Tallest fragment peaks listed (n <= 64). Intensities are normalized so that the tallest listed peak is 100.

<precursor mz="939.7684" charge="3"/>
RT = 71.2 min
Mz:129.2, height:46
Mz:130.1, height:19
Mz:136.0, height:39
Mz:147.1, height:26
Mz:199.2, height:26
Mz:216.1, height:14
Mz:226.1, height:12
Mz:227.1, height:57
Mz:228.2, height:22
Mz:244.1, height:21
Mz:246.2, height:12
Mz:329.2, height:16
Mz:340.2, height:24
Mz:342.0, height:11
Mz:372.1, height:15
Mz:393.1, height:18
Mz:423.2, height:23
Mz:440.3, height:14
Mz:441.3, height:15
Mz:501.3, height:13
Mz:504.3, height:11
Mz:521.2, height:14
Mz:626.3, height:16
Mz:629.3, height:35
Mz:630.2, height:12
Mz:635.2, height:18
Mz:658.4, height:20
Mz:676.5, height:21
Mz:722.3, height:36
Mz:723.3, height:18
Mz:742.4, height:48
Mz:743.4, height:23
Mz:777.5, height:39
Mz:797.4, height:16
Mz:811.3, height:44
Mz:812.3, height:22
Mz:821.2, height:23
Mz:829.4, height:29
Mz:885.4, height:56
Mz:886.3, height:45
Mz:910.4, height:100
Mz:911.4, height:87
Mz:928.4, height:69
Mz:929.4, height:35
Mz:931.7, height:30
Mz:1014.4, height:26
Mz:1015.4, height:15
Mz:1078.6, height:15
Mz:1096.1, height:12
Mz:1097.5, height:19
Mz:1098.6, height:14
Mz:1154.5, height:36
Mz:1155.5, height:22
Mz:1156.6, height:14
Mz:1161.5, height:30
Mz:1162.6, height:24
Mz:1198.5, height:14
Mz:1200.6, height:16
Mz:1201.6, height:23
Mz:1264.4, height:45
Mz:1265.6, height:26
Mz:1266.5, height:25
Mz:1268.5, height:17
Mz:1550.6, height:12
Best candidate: AYHEQLSVPEITNACFEYSNQM[+15.9949]VK [very strong]
Modified residues: oxidation on M22; Chemical formula: C123H185N31O41S2; Matched intensity: 54%; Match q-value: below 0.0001; Precursor neutral mass: 2816.283 Da
Identified fragments: 129.2: y1-H2O | 136.0: Imm-Y | 147.1: y1 | 246.2: y2 | 372.1: b3 | 393.1: y3 | 501.3: b4 | 504.3: y4-NH3 or b9-H2O++ | 521.2: y4 | 629.3: b5 | 630.2: b5 M+1 | 635.2: y5 | 722.3: y6 | 723.3: y6 M+1 | 777.5: b14++ | 811.3: b7-H2O | 829.4: b7 | 885.4: y7 | 910.4: b8-H2O | 928.4: b8 | 929.4: b8 M+1 | 1014.4: y8 | 1015.4: y8 M+1 | 1154.5: b10 | 1155.5: b10 M+1 | 1161.5: y9 | 1162.6: y9 M+1 | 1264.4: y10 | 1265.6: y10 M+1 | 1550.6: y13

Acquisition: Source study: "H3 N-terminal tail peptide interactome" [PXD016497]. The sample under study is from Xenopus laevis. Digestion enzyme: trypsin. Spectra were recorded on Orbitrap Fusion using HCD fragmentation. Expect fragment mass errors of up to 0.5 m/z.